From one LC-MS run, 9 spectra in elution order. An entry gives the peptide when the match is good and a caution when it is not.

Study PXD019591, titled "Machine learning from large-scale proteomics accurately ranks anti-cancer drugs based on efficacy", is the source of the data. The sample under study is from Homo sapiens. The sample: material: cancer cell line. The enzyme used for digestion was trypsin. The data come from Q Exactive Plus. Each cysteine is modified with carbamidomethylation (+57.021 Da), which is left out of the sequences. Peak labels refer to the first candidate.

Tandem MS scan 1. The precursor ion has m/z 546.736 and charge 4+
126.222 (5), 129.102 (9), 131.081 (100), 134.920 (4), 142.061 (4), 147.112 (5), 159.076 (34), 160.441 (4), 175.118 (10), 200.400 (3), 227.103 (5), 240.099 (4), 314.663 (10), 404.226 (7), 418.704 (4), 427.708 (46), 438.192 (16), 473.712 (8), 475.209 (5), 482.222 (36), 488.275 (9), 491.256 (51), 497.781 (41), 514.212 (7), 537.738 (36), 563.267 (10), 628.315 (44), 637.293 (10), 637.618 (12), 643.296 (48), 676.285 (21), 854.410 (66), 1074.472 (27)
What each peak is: 175.12 y1+; 404.23 y4+; 491.26 y5+; 628.32 y6+; 314.66 y6++; 854.41 y8+; 427.71 y8++; 563.27 y15+++; 159.08 b2+; 418.70 y8-H2O++; 131.08 a2+; 227.10 internal-PE
Rank 1: SAGGGS[Phospho]PHREDAQPEHSASAR
Assignment confidence: fairly high, 90%

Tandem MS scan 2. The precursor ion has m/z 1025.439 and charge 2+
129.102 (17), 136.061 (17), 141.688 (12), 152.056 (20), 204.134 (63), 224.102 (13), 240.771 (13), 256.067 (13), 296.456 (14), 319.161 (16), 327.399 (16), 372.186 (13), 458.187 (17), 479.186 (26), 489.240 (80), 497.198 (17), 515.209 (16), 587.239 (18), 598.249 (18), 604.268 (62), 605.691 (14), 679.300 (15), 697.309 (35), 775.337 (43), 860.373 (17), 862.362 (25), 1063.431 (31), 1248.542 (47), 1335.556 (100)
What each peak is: 204.13 y2+; 319.16 y3+; 604.27 y6+; 775.34 y8+; 862.36 y9+; 1063.43 y11+; 1335.56 y14+; 515.21 b6+; 129.10 y1-H2O+; 587.24 y6-NH3+; 224.10 b3-H2O+; 497.20 b6-H2O+; 598.25 b7-H2O+; 697.31 b8-H2O+; 372.19 internal-VSGQ; 458.19 internal-PSGTD
Rank 1: GPSGTDTVSGQSNSGNNGNN[Deamidated]GK
Assignment confidence: medium, 70%
Next best: GPSGTDTVSGQSNSGNN[Deamidated]GNNGK - very low, 20%

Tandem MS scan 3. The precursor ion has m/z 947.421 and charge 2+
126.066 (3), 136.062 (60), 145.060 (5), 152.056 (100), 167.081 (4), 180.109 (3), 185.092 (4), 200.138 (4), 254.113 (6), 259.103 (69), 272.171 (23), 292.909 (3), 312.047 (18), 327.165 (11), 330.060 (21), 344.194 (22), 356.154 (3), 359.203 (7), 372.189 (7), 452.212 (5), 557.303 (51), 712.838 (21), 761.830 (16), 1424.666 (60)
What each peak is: 272.17 y2+; 359.20 y3+; 557.30 y5+; 761.83 y16++; 145.06 b2+; 259.10 b3+; 372.19 b4+; 1424.67 y16-H3PO4+; 712.84 y16-H3PO4++; 452.21 b5-NH3+; 344.19 a4+; 167.08 internal-PS-H2O; 185.09 internal-PS
Rank 1: SGNIPSSPTASGGGS[Phospho]PTSPR
Assignment confidence: medium, 65%
Next best: SGNIPSSPTAS[Phospho]GGGSPTSPR - very low, 15%

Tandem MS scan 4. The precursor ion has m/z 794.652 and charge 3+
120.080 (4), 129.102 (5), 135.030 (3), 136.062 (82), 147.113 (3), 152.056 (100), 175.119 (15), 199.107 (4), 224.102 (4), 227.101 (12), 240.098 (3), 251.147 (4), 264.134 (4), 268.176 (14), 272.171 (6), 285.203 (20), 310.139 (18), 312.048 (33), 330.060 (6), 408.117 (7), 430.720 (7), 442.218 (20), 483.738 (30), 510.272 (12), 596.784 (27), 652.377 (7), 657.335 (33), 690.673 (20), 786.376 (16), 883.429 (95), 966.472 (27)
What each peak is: 175.12 y1+; 657.34 y5+; 786.38 y6+; 883.43 y7+; 442.22 y7++; 285.20 b2+; 966.47 y8-H3PO4+; 483.74 y8-H3PO4++; 596.78 y10-H3PO4++; 268.18 b2-NH3+; 199.11 internal-PT; 227.10 internal-PE; 408.12 internal-PET[Phospho]; 120.08 Imm-F
Rank 1: KRPTS[Phospho]TSSS[Phospho]PET[Phospho]PEFSTFR
Assignment confidence: very low, 15%
Next best: KRPTSTSS[Phospho]S[Phospho]PET[Phospho]PEFSTFR - very low, 15%; KRPTSTS[Phospho]SS[Phospho]PET[Phospho]PEFSTFR - very low, 15%; KRPTST[Phospho]SSS[Phospho]PET[Phospho]PEFSTFR - very low, 10%

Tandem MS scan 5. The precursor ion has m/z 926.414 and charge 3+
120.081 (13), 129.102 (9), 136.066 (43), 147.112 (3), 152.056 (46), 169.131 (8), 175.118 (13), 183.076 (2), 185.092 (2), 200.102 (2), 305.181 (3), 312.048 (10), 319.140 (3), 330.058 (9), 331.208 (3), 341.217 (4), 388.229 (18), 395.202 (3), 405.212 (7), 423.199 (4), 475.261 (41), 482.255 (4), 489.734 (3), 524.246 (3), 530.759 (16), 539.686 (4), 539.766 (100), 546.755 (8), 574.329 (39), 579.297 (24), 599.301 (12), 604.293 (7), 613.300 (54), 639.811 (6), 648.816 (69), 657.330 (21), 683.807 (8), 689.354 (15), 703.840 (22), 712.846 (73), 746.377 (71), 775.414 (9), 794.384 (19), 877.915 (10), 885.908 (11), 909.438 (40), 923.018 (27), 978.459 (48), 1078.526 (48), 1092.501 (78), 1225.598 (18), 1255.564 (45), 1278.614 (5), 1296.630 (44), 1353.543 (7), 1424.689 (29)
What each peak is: 175.12 y1+; 331.21 y3+; 388.23 y4+; 475.26 y5+; 574.33 y6+; 689.35 y7+; 746.38 y8+; 909.44 y9+; 1353.54 y12+; 423.20 b4+; 579.30 b5+; 775.41 b7+; 482.26 b9++; 1078.53 b10+; 539.77 b10++; 1225.60 b11+; 613.30 b11++; 1296.63 b12+; 648.82 b12++; 1424.69 b13+; 712.85 b13++; 978.46 y10-H2O+; 489.73 y10-H2O++; 1092.50 y11-H2O+; 546.76 y11-H2O++; 530.76 b10-H2O++; 604.29 b11-H2O++; 1278.61 b12-H2O+; 639.81 b12-H2O++; 703.84 b13-H2O++; 395.20 a4+; 200.10 internal-AQ; 120.08 Imm-F
Rank 1: N[Deamidated]GLHRPVSTDFAQY[Phospho]NSYGDVSGGVR
Assignment confidence: fairly high, 90%

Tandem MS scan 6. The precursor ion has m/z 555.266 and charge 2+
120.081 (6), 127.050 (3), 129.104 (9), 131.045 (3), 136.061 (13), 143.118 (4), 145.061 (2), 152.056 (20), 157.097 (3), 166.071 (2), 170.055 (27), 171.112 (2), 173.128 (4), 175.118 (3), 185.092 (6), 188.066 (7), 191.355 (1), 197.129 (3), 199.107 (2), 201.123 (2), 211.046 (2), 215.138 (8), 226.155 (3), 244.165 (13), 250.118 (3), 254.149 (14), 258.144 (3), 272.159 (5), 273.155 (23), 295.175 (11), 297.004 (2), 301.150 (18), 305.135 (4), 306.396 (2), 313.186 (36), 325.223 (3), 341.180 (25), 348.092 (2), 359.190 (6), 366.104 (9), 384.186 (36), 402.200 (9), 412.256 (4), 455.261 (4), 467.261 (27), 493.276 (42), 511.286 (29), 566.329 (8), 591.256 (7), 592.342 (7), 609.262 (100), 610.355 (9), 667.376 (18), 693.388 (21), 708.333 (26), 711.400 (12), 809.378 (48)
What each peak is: none
Rank 1: no confident match

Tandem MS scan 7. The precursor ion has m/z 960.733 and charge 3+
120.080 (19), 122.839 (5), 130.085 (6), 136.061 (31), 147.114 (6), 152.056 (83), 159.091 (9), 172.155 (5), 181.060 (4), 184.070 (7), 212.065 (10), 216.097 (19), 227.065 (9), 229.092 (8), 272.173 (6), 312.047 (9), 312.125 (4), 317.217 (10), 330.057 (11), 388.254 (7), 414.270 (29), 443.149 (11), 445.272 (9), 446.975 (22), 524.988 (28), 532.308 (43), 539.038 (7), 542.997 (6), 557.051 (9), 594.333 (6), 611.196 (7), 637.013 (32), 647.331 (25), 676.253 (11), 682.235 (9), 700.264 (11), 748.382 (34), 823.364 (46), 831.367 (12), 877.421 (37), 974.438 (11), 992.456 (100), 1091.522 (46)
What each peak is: 147.11 y1+; 317.22 y3+; 388.25 y4+; 445.27 y5+; 532.31 y6+; 647.33 y7+; 748.38 y8+; 877.42 y9+; 992.46 y10+; 1091.52 y11+; 229.09 b2+; 130.09 y1-NH3+; 974.44 y10-H2O+; 212.07 b2-NH3+; 216.10 internal-SQ; 120.08 Imm-F; 159.09 Imm-W
Rank 1: NNS[Phospho]DGGTAWISQESFDVDETDSGAGLK
Assignment confidence: very low, 30%
Next best: NNSDGGTAWISQES[Phospho]FDVDETDSGAGLK - very low, 25%; NNSDGGTAWIS[Phospho]QESFDVDETDSGAGLK - very low, 20%; NNSDGGT[Phospho]AWISQESFDVDETDSGAGLK - very low, 10%

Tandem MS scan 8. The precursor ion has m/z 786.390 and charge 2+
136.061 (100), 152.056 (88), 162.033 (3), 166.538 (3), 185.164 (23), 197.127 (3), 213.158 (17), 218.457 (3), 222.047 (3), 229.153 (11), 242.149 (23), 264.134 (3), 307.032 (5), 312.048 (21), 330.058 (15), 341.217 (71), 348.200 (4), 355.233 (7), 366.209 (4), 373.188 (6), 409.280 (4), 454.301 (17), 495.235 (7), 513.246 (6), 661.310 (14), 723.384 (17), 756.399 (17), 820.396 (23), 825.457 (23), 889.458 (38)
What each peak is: 229.15 y2+; 366.21 y3+; 513.25 y4+; 723.38 y6+; 213.16 b2+; 341.22 b3+; 454.30 b4+; 348.20 y3-H2O+; 495.24 y4-H2O+; 889.46 y8-H3PO4+; 185.16 a2+; 355.23 internal-IQL; 373.19 internal-QLM
Rank 1: VIQLMPS[Phospho]PIM[Oxidation]HPL
Assignment confidence: high, 99%

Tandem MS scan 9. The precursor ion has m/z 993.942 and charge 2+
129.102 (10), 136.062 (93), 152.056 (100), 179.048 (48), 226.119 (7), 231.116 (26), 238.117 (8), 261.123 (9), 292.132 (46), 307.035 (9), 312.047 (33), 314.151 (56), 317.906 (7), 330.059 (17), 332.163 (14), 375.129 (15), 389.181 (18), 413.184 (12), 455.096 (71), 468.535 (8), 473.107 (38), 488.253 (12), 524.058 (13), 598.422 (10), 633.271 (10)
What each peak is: 179.05 y1+; 292.13 y2+; 488.25 y4+; 231.12 b2+; 332.16 b3+; 314.15 b3-H2O+; 389.18 internal-PYQ; 413.18 internal-PM[Oxidation]PA; 633.27 internal-PYQPM[Oxidation]
Rank 1: VMTIPYQPM[Oxidation]PASS[Phospho]PVIC
Assignment confidence: low, 60%
Next best: VMTIPYQPM[Oxidation]PAS[Phospho]SPVIC - very low, 10%; VMTIPY[Phospho]QPM[Oxidation]PASSPVIC - very low, 10%